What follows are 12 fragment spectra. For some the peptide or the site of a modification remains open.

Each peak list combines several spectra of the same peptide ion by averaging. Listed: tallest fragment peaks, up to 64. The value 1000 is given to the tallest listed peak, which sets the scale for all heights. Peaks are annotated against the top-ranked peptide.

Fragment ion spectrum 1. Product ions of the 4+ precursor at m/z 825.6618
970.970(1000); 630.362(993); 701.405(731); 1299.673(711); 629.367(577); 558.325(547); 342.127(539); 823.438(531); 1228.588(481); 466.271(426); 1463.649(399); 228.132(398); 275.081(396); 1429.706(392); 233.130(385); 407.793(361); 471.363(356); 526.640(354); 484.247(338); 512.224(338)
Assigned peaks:
- y5, 558.325
- y6 +A, 629.367
- y8 +GH, 823.438
- y12, 1299.673
- b6, 630.362
- b7 +A, 701.405
- internal PED, 342.127
Candidates, best first:
* AGKPYLALN(deam)C(cam)ASIPEDAVESELFGHAPEGKK [tentative]

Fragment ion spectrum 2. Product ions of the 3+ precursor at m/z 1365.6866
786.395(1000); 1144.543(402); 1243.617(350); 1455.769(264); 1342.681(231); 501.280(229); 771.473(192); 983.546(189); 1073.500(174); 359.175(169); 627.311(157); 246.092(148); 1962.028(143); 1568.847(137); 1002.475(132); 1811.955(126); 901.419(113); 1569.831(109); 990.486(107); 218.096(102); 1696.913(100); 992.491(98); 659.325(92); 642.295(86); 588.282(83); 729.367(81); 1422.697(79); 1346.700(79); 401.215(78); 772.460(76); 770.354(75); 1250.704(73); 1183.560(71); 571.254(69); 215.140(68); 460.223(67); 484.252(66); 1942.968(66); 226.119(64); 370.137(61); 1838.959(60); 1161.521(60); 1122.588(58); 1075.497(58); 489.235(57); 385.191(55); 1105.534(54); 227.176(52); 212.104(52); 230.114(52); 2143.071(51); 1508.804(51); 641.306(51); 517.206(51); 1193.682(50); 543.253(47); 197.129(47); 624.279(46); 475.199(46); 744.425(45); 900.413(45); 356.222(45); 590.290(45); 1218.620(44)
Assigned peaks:
- y9, 983.546
- y11 +PL, 1193.682
- y12 +G, 1250.704
- y15 +GNS, 1508.804
Candidates, best first:
* AKLTPYLDELGFNLVGYGC(cam)TTC(cam)IGNSGPLPDPIETAIK [tentative]

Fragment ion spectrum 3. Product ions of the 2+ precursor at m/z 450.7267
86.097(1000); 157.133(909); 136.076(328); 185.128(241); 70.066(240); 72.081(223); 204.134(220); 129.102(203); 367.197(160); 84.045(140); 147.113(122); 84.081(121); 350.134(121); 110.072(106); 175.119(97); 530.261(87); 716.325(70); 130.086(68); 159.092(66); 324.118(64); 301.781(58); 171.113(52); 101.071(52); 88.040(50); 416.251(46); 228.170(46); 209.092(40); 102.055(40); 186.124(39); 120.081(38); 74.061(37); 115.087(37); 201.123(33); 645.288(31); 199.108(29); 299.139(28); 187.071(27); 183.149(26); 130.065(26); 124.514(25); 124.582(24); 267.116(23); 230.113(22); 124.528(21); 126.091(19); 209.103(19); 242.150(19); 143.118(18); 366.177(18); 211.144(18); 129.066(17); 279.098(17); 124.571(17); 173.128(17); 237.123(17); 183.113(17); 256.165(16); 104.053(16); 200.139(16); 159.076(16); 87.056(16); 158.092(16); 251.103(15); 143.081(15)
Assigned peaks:
- y1 +K, 147.113
- y2 +G, 204.134
- y3 +Y, 367.197
- y4 +Y, 530.261
- y5 +D, 645.288
- y6 +A, 716.325
- b2 +AL, 185.128
- b3 +A, 256.165
- y1-H2O, 129.102
- y1-NH3, 130.086
- y2-H2O, 186.124
- a2, 157.133
- a3, 228.170
- internal AD-CO, 159.076
- internal AD, 187.071
- internal DY-CO, 251.103
- internal DY, 279.098
- internal ADY, 350.134
- immonium K-NH3, 84.081
- immonium L/I, 86.097
- immonium D, 88.040
- immonium Y, 136.076
Candidates, best first:
* ALADYYGK [confident]
Bonds covered: 6 of 7; Protein match: 7-cyano-7-deazaguanine synthase (queC, P77756); Order not fixed by the main ion series: A1-L2

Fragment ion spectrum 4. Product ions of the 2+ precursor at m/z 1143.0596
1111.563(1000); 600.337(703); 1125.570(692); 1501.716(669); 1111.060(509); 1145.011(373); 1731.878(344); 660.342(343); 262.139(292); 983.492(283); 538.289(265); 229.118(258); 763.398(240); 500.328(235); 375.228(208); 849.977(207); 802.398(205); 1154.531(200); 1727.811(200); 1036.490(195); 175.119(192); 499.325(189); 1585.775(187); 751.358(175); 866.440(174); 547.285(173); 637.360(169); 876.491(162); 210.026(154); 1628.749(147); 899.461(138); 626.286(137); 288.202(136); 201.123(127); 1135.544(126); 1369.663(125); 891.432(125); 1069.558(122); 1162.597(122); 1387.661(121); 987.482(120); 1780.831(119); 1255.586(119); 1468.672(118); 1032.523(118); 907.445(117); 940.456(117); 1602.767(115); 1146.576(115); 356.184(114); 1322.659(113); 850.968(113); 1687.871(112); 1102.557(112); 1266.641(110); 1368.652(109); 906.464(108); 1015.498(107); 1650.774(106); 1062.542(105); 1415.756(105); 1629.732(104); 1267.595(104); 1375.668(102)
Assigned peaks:
- y2 +DK, 262.139
- y3 +I, 375.228
- y4 +Y, 538.289
- y5 +V, 637.360
- y7 +FD, 899.461
- b14-H2O, 1368.652
- b14-NH3, 1369.663
- precursor-CH4SO++, 1111.060
- precursor-CH4SO++ isotope, 1111.563
Candidates, best first:
* AAM(ox)ESGVATRPIADFDVYIDK [fairly confident]
Bonds covered: 5 of 20; Protein match: NADP-dependent malic enzyme (maeB, P76558); Order not fixed by the main ion series: A1-D14, F15-D16, D20-K21

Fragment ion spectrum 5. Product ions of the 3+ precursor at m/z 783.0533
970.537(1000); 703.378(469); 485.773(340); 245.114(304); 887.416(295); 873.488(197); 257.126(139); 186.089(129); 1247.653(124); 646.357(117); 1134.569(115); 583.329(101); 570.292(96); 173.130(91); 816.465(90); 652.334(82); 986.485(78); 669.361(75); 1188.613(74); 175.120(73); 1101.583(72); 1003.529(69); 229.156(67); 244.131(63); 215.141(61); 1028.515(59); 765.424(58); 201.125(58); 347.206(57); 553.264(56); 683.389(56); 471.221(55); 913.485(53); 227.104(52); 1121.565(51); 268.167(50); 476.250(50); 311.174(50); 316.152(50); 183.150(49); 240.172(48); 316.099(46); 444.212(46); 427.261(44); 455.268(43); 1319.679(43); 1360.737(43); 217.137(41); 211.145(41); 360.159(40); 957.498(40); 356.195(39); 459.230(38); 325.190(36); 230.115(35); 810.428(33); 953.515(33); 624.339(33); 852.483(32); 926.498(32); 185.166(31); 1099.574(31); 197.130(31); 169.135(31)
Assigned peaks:
- y1 +R, 175.120
- y3 +AT, 347.206
- y4 +E, 476.250
- y6 +GL, 646.357
- y7 +G, 703.378
- y8 +I, 816.465
- y9 +G, 873.488
- y10 +P, 970.537
- y10++, 485.773
- y11 +M, 1101.583
- y12 +S, 1188.613
- b2 +AN, 186.089
- b3 +A, 257.126
- b4 +V, 356.195
- b5 +D, 471.221
- b6 +V, 570.292
- b7 +V, 669.361
- b9 +LM, 913.485
- b10 +D, 1028.515
- y4-NH3++, 230.115
- y10-NH3, 953.515
- b6-NH3, 553.264
- b7-NH3, 652.334
- b8-NH3, 765.424
- internal PGI, 268.167
- internal PGIG, 325.190
- internal LMD, 360.159
- internal DVVL, 427.261
- internal VLMD, 459.230
Candidates, best first:
* ANAVDVVLMDMSMPGIGGLEATR [confident]
Bonds covered: 18 of 22; Order not fixed by the main ion series: A1-N2, L8-M9, G18-L19, A21-T22

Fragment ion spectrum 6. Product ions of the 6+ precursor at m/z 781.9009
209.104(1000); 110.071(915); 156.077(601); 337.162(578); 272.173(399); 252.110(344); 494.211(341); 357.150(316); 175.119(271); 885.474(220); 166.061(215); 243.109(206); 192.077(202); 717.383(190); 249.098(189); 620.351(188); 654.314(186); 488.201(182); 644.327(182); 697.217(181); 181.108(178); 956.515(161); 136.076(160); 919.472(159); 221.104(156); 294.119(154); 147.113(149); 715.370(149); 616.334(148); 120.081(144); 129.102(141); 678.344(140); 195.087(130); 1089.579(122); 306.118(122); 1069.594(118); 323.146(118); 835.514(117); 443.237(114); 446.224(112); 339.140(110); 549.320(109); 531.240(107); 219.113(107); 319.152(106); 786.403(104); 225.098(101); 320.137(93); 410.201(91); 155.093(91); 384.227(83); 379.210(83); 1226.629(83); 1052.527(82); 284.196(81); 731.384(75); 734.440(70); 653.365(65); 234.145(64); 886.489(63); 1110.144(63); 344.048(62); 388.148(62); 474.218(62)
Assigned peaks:
- b2 +AH, 209.104
- b3 +Q, 337.162
- b4 +H, 474.218
- b5 +G, 531.240
- b6 +I, 644.327
- b7 +A, 715.370
- b8 +A, 786.403
- b9 +V, 885.474
- b9++, 443.237
- b10 +A, 956.515
- b11 +L, 1069.594
- b3-H2O, 319.152
- b3-NH3, 320.137
- a2, 181.108
- a4, 446.224
- a6, 616.334
- internal VAL, 284.196
- internal QHG, 323.146
- internal HGIA, 379.210
- immonium H, 110.071
- immonium F, 120.081
- immonium Y, 136.076
- b9 isotope, 886.489
Candidates, best first:
* AHQHGIAAVALHN(deam)SHHIGRIGYWAEQC(cam)AAAGFVSIHFVSVVGIP [tentative]

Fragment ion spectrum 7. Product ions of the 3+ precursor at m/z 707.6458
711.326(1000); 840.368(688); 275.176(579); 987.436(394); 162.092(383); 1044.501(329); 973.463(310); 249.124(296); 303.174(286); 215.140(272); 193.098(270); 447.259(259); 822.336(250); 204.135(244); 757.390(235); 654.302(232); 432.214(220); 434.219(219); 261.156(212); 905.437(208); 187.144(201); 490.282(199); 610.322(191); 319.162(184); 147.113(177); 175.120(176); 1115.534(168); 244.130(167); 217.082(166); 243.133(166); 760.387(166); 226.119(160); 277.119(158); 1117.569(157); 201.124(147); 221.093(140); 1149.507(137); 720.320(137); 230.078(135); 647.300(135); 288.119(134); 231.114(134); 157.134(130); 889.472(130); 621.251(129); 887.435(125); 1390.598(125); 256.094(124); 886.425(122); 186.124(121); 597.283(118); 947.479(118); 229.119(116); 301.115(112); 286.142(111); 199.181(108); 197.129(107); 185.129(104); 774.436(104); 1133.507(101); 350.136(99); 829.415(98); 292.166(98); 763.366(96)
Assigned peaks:
- y1 +R, 175.120
- y3 +AG, 303.174
- y4 +M, 434.219
- y5 +Y, 597.283
- y6 +G, 654.302
- y7 +G, 711.326
- y8 +E, 840.368
- y9 +F, 987.436
- b6, 621.251
- b7 +V, 720.320
- internal DAV, 286.142
- internal TDA, 288.119
Candidates, best first:
* ADFTDAVIDN(deam)AFEGGYMAGR [confident]
Bonds covered: 10 of 19; Protein match: HTH-type transcriptional repressor PurR (purR, P0ACP7); Order not fixed by the main ion series: A1-A6, I8-A11, A18-G19

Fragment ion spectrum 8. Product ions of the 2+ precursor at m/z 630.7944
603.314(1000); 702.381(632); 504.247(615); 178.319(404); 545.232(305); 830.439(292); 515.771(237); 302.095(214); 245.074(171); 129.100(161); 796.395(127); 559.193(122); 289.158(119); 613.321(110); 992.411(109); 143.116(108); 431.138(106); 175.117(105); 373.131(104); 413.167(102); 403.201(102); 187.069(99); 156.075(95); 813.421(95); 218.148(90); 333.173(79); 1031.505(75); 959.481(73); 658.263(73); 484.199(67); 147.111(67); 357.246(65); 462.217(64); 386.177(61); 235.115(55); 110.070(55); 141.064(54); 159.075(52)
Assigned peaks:
- y1 +R, 175.117
- y3 +GG, 289.158
- y4 +N, 403.201
- y5 +T, 504.247
- y6 +V, 603.314
- y7 +V, 702.381
- y8 +Q, 830.439
- y9 +E, 959.481
- b2 +AD, 187.069
- b3 +D, 302.095
- b4 +E, 431.138
- b5 +Q, 559.193
- b6 +V, 658.263
- y4-NH3, 386.177
- a2, 159.075
- internal DE, 245.074
- internal DEQ, 373.131
Candidates, best first:
* ADDEQVVTNGGR [confident]
Bonds covered: 9 of 11; Protein match: Phosphoribosylamine--glycine ligase (purD, P15640); Order not fixed by the main ion series: A1-D2

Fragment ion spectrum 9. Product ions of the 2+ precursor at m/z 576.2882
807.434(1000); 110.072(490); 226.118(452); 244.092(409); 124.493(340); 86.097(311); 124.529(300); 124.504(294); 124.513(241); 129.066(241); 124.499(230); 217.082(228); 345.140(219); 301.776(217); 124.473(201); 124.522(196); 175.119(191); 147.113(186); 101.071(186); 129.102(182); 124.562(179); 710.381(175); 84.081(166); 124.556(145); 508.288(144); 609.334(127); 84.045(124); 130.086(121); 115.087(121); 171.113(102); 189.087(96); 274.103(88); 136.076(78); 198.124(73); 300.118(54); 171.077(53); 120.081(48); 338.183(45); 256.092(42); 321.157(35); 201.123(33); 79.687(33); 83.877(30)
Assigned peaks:
- y1 +R, 175.119
- y2 +Y, 338.183
- y4 +GI, 508.288
- y5 +T, 609.334
- y6 +T, 710.381
- y7 +P, 807.434
- b2 +AG, 129.066
- b3 +D, 244.092
- b4 +T, 345.140
- y2-NH3, 321.157
- a2, 101.071
- internal GDT-H2O, 256.092
- internal GDT, 274.103
- immonium L/I, 86.097
- immonium Y, 136.076
Candidates, best first:
* AGDTPTTGIYR [confident]
Bonds covered: 8 of 10; Protein match: Isoaspartyl peptidase (iaaA, P37595); Order not fixed by the main ion series: A1-G2, G8-I9

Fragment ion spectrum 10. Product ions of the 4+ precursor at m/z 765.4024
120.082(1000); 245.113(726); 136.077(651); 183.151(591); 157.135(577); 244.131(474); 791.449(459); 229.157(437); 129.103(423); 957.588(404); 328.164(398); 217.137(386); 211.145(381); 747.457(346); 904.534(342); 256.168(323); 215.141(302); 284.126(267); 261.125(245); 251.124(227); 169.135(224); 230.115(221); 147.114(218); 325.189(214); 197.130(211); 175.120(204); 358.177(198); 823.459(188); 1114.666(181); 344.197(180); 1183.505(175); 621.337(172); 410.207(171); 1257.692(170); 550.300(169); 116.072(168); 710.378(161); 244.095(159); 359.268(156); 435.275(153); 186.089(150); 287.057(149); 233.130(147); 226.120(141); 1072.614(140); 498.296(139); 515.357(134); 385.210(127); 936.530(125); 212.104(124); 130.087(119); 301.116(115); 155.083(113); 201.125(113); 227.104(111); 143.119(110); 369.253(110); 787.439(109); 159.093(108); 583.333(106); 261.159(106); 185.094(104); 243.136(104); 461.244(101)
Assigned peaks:
- y1 +K, 147.114
- y3 +LV, 359.268
- y5 +GV, 515.357
- y7 +TM, 747.457
- y9 +PI, 957.588
- y10 +D, 1072.614
- y12 +GQ, 1257.692
- b3 +AIA, 256.168
- b4 +L, 369.253
- b5 +E, 498.296
- b7 +PD, 710.378
- b8 +L, 823.459
- y1-H2O, 129.103
- y1-NH3, 130.087
- y2-NH3, 229.157
- a2, 157.135
- internal GQD, 301.116
- internal PFV, 344.197
- immonium F, 120.082
Candidates, best first:
* AIALEPDLIMFDEPFVGQDPITMGVLVK [fairly confident]
Bonds covered: 12 of 27; Protein match: Intermembrane phospholipid transport system ATP-binding protein MlaF (mlaF, P63386); Order not fixed by the main ion series: A1-A3, P6-D7, I9-V16, G17-Q18, P20-I21, T22-M23, G24-V25, L26-V27

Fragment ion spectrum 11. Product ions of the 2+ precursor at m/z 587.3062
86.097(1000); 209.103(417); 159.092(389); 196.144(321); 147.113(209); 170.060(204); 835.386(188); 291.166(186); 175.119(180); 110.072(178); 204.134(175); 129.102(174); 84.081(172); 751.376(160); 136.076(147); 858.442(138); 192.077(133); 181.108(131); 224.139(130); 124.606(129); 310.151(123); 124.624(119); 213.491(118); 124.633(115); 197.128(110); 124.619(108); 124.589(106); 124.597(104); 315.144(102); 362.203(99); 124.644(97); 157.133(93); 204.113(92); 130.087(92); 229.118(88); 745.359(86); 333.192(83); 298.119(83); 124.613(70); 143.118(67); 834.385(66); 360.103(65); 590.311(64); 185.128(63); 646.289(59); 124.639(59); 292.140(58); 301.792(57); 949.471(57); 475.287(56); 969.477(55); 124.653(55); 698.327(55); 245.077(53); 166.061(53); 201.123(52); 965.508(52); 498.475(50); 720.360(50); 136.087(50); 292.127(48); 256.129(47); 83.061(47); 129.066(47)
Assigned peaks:
- y1 +K, 147.113
- y2 +W, 333.192
- y6, 751.376
- y8 +TI, 965.508
- b2 +AH, 209.103
- b3 +T, 310.151
- y1-H2O, 129.102
- y1-NH3, 130.087
- b3-H2O, 292.140
- a2, 181.108
- internal PSA, 256.129
- immonium K-NH3, 84.081
- immonium L/I, 86.097
- immonium H, 110.072
- immonium Y, 136.076
- immonium W, 159.092
Candidates, best first:
* AHTIPSAYWK [confident]
Bonds covered: 5 of 9; Order not fixed by the main ion series: A1-H2, P5-Y8

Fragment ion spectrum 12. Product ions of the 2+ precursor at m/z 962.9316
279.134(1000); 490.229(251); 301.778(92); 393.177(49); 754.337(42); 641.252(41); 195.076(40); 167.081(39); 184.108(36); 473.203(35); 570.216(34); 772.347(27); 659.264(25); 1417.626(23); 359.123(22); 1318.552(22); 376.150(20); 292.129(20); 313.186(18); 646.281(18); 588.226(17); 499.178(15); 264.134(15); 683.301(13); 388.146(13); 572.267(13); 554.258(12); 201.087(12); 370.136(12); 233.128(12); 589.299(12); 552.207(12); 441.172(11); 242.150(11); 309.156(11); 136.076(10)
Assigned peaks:
- y2 +PY, 279.134
- y3 +N, 393.177
- y4 +P, 490.229
- y5 +V, 589.299
- b2 +AE, 201.087
- b6, 473.203
- b7 +D, 588.226
- b8 +A, 659.264
- b9 +I, 772.347
- y3-NH3, 376.150
- y5-NH3, 572.267
- b7-H2O, 570.216
- b8-H2O, 641.252
- b9-H2O, 754.337
- b15-H2O, 1318.552
- b16-H2O, 1417.626
- internal SGF, 292.129
- internal PNP, 309.156
- immonium Y, 136.076
Candidates, best first:
* AEGGTGDAISGFEGSVPNPY [fairly confident]
Bonds covered: 9 of 19; Protein match: 6-phospho-beta-glucosidase BglA (bglA, Q46829); Order not fixed by the main ion series: A1-E2, G3-G6, S10-S15, P19-Y20

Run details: This one is from Escherichia coli. Which fragmentation method? HCD.